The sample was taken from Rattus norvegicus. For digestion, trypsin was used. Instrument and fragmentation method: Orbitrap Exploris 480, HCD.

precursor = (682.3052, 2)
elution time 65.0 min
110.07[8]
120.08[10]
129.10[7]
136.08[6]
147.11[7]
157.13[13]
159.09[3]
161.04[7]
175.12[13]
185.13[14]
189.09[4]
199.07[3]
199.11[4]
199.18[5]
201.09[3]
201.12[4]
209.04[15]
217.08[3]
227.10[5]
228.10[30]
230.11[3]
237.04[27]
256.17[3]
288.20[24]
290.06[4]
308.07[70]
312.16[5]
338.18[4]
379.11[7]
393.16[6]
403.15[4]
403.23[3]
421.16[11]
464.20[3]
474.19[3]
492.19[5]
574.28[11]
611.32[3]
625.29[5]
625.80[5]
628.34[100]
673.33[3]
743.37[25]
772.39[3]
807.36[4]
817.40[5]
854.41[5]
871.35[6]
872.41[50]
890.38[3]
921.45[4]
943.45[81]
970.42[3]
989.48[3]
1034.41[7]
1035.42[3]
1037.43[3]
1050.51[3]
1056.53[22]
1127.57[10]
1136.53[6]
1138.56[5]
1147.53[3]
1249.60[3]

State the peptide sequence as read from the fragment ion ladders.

The precursor, m/z 682.3052 with charge state 2+, has neutral mass 1362.596 Da.

y series from the C-terminal end, starting value H2O + H+ (19.018):
y1 175.12: +156.10 = R
y2 288.20: +113.08 = L/I
y3 403.23: +115.03 = D
y5 628.34: +225.11 = a mass that would fit P + Q
y6 743.37: +115.03 = D
y7 872.41: +129.04 = E
y8 943.45: +71.04 = A
y9 1056.53: +113.08 = L/I
y10 1127.57: +71.04 = A
Beyond the last y ion, up to the whole peptide (MH+): 236.03 = a mass that would fit C(+45.99) + S

b ladder (N-terminus first), start = proton (1.007):
b2 237.04: +236.03 = a mass that would fit C(+45.99) + S
b3 308.07: +71.03 = A
b4 421.16: +113.09 = L/I
b5 492.19: +71.03 = A

From these steps alone: [236.03 Da]ALAED[225.11 Da]DLR. Each L may be isoleucine.

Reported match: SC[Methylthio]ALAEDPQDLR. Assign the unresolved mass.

236.03 Da is SC[Methylthio], whose residues add up to 236.029.
225.11 Da is PQ, whose residues add up to 225.111.
Total: 1362.591 Da calculated, 1362.596 Da from the precursor.

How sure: 0.99
Explained peaks: int(AL-CO) (157.13), y1 (175.12), int(AL) (185.13), int(AE) (201.09), a2 (209.04), b2 (237.04), int(ALA) (256.17), y2 (288.20), b3-H2O (290.06), b3 (308.07), a4 (393.16), b4-H2O (403.15), y3 (403.23), b4 (421.16), a5 (464.20), b5-H2O (474.19), b5 (492.19), y5-NH3 (611.32), y5 (628.34), y6 (743.37), y7-H2O (854.41), y7 (872.41), y8 (943.45), y9 (1056.53), y10 (1127.57)